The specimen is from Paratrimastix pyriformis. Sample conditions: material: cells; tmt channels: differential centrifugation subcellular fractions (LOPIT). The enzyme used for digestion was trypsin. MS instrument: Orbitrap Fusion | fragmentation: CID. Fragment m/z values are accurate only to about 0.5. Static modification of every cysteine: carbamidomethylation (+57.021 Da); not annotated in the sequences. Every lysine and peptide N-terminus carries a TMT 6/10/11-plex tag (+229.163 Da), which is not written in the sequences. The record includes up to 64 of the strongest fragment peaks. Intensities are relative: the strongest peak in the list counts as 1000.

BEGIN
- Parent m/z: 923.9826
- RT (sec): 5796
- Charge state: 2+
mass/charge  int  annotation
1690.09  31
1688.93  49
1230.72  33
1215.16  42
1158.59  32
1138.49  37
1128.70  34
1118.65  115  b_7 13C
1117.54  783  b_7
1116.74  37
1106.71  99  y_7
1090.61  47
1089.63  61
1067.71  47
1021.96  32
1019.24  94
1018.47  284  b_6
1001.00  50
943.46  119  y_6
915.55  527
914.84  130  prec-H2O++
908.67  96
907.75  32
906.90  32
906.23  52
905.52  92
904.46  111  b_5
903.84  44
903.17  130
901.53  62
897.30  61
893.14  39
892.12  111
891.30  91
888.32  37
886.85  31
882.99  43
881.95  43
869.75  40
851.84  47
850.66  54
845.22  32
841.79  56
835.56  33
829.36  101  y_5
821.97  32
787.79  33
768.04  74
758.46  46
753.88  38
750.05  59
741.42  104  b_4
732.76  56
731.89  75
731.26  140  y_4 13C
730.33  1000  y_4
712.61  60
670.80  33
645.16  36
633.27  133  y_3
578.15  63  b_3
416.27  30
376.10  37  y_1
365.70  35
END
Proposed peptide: SFNYYNVPPCK
Probability: 99%
Other possibilities: -
Mods: only the fixed ones
Monoisotopic mass: 1845.9489 Da
Precursor error: +0.9 ppm
Share of listed intensity explained: 52%
Backbone bonds with an ion: 7 of 10
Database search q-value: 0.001
Termini: one end was not made by the enzyme